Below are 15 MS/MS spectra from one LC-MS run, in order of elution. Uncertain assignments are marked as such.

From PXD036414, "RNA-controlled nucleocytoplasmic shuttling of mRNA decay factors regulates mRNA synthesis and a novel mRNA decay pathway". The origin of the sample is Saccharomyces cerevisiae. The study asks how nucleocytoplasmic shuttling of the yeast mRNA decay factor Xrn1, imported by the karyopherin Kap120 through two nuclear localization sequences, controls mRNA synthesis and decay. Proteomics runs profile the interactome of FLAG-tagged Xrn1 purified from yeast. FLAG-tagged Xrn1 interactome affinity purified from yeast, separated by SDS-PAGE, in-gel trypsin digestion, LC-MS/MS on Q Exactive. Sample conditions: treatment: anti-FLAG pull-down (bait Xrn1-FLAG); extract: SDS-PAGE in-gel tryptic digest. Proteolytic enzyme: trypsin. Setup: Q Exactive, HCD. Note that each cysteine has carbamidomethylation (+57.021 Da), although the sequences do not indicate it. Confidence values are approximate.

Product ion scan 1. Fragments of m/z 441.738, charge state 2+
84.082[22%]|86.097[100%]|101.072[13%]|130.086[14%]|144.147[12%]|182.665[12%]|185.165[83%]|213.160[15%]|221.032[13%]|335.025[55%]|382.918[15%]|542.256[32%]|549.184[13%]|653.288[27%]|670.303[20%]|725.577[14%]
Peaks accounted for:
- 84.082: imm. K-NH3
- 86.097: imm. L/I
- 101.072: imm. Q
- 130.086: y1-NH3
- 185.165: a2
- 213.160: b2
- 542.256: y4
- 653.288: y5-NH3
- 670.303: y5
Suggested sequence: IVQHEEK
Certainty: 85%
Chemical formula: C38H63N11O13
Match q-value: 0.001
Source protein: Low-affinity Fe(2+) transport protein (FET4, P40988)
Location: 411-417
Organism: Saccharomyces cerevisiae

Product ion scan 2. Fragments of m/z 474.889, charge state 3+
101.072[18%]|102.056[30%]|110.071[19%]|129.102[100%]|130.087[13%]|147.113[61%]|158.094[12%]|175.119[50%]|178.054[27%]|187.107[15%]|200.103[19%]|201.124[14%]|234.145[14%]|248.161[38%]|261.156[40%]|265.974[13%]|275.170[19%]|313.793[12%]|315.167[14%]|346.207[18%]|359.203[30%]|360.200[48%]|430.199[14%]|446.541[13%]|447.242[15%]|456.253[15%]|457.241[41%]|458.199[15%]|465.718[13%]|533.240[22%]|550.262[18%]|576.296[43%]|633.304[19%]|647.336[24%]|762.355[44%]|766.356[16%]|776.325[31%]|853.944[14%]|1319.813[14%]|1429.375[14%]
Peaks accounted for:
- 101.072: imm. Q
- 102.056: imm. E
- 129.102: y1-H2O
- 130.087: y1-NH3
- 147.113: y1
- 275.170: y2
- 315.167: y6-H2O++
- 346.207: y3
- 457.241: y4-H2O
- 533.240: b4
- 576.296: y5
- 647.336: y6
- 762.355: y7
- 776.325: b6
Suggested sequence: KM[+15.9949]QEQDATEAQK
Certainty: 99%
Chemical formula: C56H95N17O24S
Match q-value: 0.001
Source protein: rRNA-processing protein EBP2 (EBP2, P36049)
Location: 90-101
Organism: Saccharomyces cerevisiae

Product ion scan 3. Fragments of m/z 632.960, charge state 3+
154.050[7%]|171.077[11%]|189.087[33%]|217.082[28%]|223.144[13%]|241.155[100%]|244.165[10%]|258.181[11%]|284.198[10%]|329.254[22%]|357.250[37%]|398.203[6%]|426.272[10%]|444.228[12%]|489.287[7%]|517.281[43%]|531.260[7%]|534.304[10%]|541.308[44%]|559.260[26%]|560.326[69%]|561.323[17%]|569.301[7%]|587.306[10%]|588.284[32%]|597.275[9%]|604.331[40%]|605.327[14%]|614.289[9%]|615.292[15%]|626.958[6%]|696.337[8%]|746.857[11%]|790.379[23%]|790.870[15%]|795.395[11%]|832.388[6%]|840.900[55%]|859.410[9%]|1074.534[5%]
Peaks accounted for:
- 189.087: a2
- 217.082: b2
- 244.165: y2
- 626.958: parent-H2O+++
- 696.337: y13++
- 746.857: y14++
- 790.379: y15++
- 832.388: y16-NH3++
- 840.900: y16++
- 859.410: y8
- 1074.534: y10
Suggested sequence: SETSTTDTSKDDLSANPK
Certainty: 90%
Chemical formula: C75H125N21O36
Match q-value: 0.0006
Source protein: Sphingoid long chain base kinase 5 (LCB5, Q06147)
Location: 104-121
Organism: Saccharomyces cerevisiae

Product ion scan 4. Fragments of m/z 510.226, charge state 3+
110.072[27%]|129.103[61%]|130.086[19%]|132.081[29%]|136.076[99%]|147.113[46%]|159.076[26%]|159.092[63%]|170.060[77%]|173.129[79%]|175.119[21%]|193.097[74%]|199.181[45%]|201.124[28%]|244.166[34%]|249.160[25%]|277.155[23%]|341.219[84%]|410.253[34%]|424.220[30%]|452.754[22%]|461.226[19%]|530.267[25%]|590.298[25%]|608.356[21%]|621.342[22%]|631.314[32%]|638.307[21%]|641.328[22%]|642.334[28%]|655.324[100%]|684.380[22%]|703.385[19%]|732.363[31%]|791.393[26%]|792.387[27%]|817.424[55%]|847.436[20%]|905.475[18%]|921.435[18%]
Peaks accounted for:
- 110.072: imm. H
- 129.103: y1-H2O
- 130.086: y1-NH3
- 147.113: y1
- 159.092: imm. W
- 244.166: y2
- 341.219: y3
- 638.307: y5
Suggested sequence: WENNM[+15.9949]SICHPPK
Certainty: 90%
Chemical formula: C65H97N19O20S2
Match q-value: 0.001
Source protein: DNA topoisomerase 2 (TOP2, P06786)
Location: 173-184
Organism: Saccharomyces cerevisiae

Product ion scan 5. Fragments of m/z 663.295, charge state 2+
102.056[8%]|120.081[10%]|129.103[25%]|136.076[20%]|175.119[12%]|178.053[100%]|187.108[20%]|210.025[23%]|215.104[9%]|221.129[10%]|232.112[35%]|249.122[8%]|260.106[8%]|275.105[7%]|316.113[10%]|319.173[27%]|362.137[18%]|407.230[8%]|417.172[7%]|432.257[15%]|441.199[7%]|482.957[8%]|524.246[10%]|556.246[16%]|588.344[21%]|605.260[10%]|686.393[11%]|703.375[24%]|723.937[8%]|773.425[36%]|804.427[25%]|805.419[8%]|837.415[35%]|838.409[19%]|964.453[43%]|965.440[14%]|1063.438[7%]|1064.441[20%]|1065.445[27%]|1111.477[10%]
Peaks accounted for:
- 175.119: y1
- 187.108: a2
- 215.104: b2
- 319.173: y3
- 362.137: b3
- 432.257: y4
- 524.246: y10-CH4SO++
- 556.246: y10++
- 588.344: y6
- 703.375: y7
- 804.427: y8
- 964.453: y9
- 1064.441: b10
- 1065.445: b10 isotope
- 1111.477: y10
Suggested sequence: DVM[+15.9949]CTDGVIGSR
Certainty: 99%
Chemical formula: C51H88N16O21S2
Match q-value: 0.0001
Source protein: DNA-directed RNA polymerase III subunit RPC1 (RPO31, P04051)
Location: 1302-1313
Organism: Saccharomyces cerevisiae

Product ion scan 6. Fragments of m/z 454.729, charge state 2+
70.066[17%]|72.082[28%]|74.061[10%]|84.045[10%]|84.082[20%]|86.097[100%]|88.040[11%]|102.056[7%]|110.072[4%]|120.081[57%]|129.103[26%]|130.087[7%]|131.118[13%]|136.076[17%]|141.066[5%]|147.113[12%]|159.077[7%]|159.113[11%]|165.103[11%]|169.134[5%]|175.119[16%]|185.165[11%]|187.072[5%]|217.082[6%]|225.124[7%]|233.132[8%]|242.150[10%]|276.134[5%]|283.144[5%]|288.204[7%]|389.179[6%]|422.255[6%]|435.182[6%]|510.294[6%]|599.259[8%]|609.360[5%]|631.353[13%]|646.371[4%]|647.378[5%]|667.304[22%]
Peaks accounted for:
- 74.061: imm. T
- 84.045: imm. E-H2O
- 86.097: imm. L/I
- 88.040: imm. D
- 102.056: imm. E
- 120.081: imm. F
- 175.119: y1
- 217.082: internal TD
- 225.124: b2-NH3
- 242.150: b2
- 276.134: internal QF
- 389.179: y6-H2O++
- 667.304: y5
Suggested sequence: LQFETDR
Certainty: 65%

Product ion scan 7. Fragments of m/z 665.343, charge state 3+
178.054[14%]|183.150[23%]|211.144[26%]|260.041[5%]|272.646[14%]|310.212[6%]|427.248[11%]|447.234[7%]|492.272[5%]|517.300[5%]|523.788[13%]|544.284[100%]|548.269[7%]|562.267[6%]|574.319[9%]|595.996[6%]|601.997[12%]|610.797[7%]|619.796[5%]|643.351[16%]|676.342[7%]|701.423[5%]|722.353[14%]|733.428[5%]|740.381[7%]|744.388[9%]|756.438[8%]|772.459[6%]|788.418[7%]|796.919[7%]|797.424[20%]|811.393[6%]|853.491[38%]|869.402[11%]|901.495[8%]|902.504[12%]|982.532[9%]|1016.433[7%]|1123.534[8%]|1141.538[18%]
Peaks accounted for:
- 183.150: internal PL-CO
- 211.144: internal PL
- 272.646: y5++
- 310.212: internal PLV
- 427.248: y8++
- 447.234: y4
- 544.284: y5
- 562.267: b10-H2O++
- 610.797: b11-H2O++
- 619.796: b11++
- 643.351: y6
- 676.342: b12++
- 756.438: y7
- 853.491: y8
- 1123.534: b10-H2O
- 1141.538: b10
Suggested sequence: EDDKPKEEVAPLVPSANR
Certainty: 90%
Chemical formula: C85H140N24O31
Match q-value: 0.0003
Source protein: Eukaryotic initiation factor 4F subunit p150 (TIF4631, P39935)
Location: 561-578
Organism: Saccharomyces cerevisiae

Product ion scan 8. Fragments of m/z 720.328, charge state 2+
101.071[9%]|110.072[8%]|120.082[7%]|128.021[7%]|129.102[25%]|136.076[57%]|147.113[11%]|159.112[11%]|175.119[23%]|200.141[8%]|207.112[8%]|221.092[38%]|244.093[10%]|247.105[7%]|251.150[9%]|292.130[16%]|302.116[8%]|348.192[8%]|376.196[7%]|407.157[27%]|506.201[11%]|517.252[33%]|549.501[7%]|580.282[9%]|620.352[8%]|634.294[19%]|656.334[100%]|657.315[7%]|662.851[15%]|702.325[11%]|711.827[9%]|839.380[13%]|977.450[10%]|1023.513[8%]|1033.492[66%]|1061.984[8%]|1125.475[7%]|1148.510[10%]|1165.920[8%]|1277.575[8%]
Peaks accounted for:
- 120.082: imm. F
- 129.102: y1-H2O
- 136.076: imm. Y
- 147.113: y1
- 221.092: b2
- 244.093: internal NE
- 292.130: b3
- 407.157: b4
- 517.252: y9++
- 580.282: y5
- 1033.492: y9
- 1148.510: y10
Suggested sequence: YGADPNEIDGFNK
Certainty: 90%
Chemical formula: C63H90N16O23
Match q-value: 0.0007
Source protein: Phosphate system positive regulatory protein PHO81 (PHO81, P17442)
Location: 580-592
Organism: Saccharomyces cerevisiae

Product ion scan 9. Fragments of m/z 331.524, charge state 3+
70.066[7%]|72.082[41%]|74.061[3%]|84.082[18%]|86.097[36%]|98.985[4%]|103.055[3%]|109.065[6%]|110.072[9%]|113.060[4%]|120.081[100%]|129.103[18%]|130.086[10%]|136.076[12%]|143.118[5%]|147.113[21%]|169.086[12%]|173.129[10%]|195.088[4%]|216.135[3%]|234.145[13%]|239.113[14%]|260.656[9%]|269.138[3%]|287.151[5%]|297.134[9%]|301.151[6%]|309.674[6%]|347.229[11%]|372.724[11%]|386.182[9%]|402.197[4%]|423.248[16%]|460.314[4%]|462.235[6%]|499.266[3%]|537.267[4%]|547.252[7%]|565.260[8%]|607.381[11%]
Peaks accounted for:
- 74.061: y1++
- 84.082: imm. K-NH3
- 86.097: imm. L/I
- 110.072: imm. H
- 120.081: imm. F
- 129.103: y1-H2O
- 130.086: y1-NH3
- 147.113: y1
- 216.135: y2-H2O
- 234.145: y2
- 239.113: internal TH
- 347.229: y3
- 372.724: y6++
- 386.182: b3
- 423.248: y7++
- 460.314: y4
- 499.266: internal THFI
- 607.381: y5
Suggested sequence: FTHFILSK
Certainty: 99%
Chemical formula: C49H73N11O11
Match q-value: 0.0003
Source protein: Putative oxidoreductase TDA3 (TDA3, P38758)
Location: 258-265
Organism: Saccharomyces cerevisiae

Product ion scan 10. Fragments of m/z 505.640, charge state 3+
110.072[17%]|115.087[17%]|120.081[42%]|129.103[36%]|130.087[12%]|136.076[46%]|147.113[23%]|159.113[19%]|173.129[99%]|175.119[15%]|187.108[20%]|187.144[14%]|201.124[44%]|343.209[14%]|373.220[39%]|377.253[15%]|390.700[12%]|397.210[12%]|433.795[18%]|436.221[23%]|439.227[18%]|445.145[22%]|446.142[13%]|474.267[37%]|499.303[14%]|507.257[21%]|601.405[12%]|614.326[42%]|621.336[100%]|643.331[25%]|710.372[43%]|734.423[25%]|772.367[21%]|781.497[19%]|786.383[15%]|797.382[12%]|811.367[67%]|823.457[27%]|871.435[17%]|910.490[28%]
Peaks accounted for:
- 120.081: imm. F
- 175.119: y1
- 373.220: y3
- 474.267: y4
- 621.336: y5
- 734.423: y6
- 781.497: b7
Suggested sequence: NKKPISLIFTPTR
Certainty: 90%
Chemical formula: C70H119N19O18
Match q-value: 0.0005
Source protein: ATP-dependent RNA helicase MAK5 (MAK5, P38112)
Location: 241-253
Organism: Saccharomyces cerevisiae

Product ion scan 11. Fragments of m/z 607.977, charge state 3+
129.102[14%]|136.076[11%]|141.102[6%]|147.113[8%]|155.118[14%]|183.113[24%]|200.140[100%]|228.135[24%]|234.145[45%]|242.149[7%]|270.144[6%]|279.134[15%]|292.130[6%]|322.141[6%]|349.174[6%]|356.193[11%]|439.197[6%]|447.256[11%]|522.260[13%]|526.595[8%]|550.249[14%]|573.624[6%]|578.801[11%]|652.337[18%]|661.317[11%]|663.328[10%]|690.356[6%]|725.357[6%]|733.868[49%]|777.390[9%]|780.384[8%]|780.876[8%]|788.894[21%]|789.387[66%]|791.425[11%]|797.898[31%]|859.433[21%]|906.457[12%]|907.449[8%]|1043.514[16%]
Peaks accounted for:
- 129.102: y1-H2O
- 136.076: imm. Y
- 147.113: y1
- 200.140: a2
- 228.135: b2
- 234.145: y2
- 242.149: internal LQ
- 292.130: internal QY
- 349.174: y3
- 356.193: b3
- 439.197: internal QYF
- 522.260: y9++
- 550.249: y5
- 578.801: y10++
- 652.337: y11++
- 663.328: y6
- 725.357: y12-NH3++
- 733.868: y12++
- 788.894: y13-H2O++
- 789.387: y13-NH3++
- 791.425: y7
- 797.898: y13++
- 906.457: y8
- 1043.514: y9
Suggested sequence: NLQYFIHDKISNDSK
Certainty: 99%
Chemical formula: C81H124N22O26
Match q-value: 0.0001
Source protein: 5'-3' exoribonuclease 1 (XRN1, P22147)
Location: 146-160
Organism: Saccharomyces cerevisiae

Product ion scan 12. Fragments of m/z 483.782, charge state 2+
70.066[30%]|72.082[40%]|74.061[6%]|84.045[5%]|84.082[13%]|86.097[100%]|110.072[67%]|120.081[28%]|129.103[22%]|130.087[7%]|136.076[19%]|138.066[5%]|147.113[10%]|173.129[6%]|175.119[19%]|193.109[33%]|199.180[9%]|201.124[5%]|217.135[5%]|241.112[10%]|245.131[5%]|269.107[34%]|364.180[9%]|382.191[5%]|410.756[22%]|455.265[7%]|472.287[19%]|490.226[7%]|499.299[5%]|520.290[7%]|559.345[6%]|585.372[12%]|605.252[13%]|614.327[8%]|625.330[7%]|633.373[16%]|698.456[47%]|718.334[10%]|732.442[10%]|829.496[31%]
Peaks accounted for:
- 70.066: imm. P
- 86.097: imm. L/I
- 110.072: imm. H
- 173.129: internal SL-CO
- 175.119: y1
- 201.124: internal SL
- 217.135: internal ML-CO
- 241.112: a2
- 245.131: internal ML
- 269.107: b2
- 364.180: b3-H2O
- 382.191: b3
- 455.265: y4-NH3
- 472.287: y4
- 585.372: y5
- 698.456: y6
- 829.496: y7
Suggested sequence: HMLLPSLR
Certainty: 99%
Chemical formula: C43H75N13O10S
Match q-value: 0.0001
Source protein: Nucleolar pre-ribosomal-associated protein 2 (URB2, P47108)
Location: 193-200
Organism: Saccharomyces cerevisiae
Looks chimeric with: RVTYLVLDEADR [z=3] - y4 490.226, b4 520.290, y5 605.252, b5 633.373, y6 718.334, b6 732.442

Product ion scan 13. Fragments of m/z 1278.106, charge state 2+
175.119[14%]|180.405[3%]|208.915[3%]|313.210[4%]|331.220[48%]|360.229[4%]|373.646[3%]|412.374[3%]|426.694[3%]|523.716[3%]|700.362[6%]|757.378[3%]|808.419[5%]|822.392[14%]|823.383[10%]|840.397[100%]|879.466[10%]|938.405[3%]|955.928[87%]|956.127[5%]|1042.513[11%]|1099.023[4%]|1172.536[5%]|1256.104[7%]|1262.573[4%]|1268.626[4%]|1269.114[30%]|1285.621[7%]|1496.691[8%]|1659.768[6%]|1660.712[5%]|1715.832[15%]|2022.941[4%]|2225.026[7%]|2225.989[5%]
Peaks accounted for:
- 175.119: y1
- 313.210: y2-H2O
- 331.220: y2
- 360.229: b3
- 808.419: b7
- 822.392: y7-H2O
- 823.383: y7-NH3
- 840.397: y7
- 879.466: b8
- 938.405: y8-NH3
- 955.928: y17++
- 1042.513: b9
- 1269.114: parent-H2O++
- 1285.621: b12
- 1496.691: y14-NH3
- 1715.832: b16
- 2022.941: b19
- 2225.026: b21
Suggested sequence: VIFLGDYAYGGETTIDGYSSDRR
Certainty: 90%
Chemical formula: C113H167N29O39
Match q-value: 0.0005
Source protein: 5'-3' exoribonuclease 1 (XRN1, P22147)
Location: 929-951
Organism: Saccharomyces cerevisiae

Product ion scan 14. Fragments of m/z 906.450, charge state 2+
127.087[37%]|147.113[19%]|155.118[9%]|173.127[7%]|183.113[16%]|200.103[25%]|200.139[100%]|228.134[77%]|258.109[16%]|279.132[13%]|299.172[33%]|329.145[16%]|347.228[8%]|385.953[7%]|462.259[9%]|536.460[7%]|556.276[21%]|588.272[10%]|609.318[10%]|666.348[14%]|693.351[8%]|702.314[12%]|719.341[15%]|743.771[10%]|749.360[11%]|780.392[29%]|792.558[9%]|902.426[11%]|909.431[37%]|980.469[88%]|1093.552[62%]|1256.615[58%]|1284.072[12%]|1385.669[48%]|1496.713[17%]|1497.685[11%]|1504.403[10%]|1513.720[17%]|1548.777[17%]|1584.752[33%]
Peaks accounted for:
- 147.113: y1
- 200.103: internal AQ
- 200.139: a2
- 228.134: b2
- 258.109: internal QE
- 299.172: b3
- 329.145: internal AQE
- 347.228: y3
- 462.259: y4
- 556.276: b5
- 609.318: y5
- 666.348: y6
- 702.314: b6-NH3
- 719.341: b6
- 780.392: y7
- 909.431: y8
- 980.469: y9
- 1093.552: y10
- 1256.615: y11
- 1385.669: y12
- 1513.720: y13
- 1584.752: y14
Suggested sequence: NIAQEYLAENGFDTVK
Certainty: 99%
Chemical formula: C80H122N20O28
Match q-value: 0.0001
Source protein: Endonuclease CUE2 (CUE2, P36075)
Location: 141-156
Organism: Saccharomyces cerevisiae

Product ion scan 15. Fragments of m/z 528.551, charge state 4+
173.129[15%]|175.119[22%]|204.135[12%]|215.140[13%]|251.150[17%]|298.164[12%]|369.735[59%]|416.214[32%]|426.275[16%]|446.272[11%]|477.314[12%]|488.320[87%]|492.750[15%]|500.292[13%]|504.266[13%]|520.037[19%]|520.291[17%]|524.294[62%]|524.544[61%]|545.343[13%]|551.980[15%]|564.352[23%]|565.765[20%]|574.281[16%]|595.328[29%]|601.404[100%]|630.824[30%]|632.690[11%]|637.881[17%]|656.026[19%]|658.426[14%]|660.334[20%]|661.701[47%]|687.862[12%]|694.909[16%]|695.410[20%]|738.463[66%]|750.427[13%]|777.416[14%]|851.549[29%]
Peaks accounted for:
- 175.119: y1
- 251.150: internal LH
- 298.164: b5++
- 369.735: y6++
- 426.275: y7++
- 488.320: y4
- 492.750: b8++
- 504.266: b12+++
- 524.294: parent-NH3++++
- 524.544: parent-NH3++++ isotope
- 551.980: y13+++
- 564.352: y9++
- 565.765: b9-NH3++
- 574.281: b9++
- 595.328: b5
- 601.404: y5
- 630.824: b10++
- 632.690: y15+++
- 637.881: y10++
- 661.701: y16+++
- 694.909: y11++
- 695.410: y11++ isotope
- 738.463: y6
- 750.427: y12-NH3++
- 851.549: y7
Suggested sequence: KSLEHQNFYLLHLSLLR
Certainty: 99%
Chemical formula: C98H155N27O25
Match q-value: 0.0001
Source protein: 5'-3' exoribonuclease 1 (XRN1, P22147)
Location: 238-254
Organism: Saccharomyces cerevisiae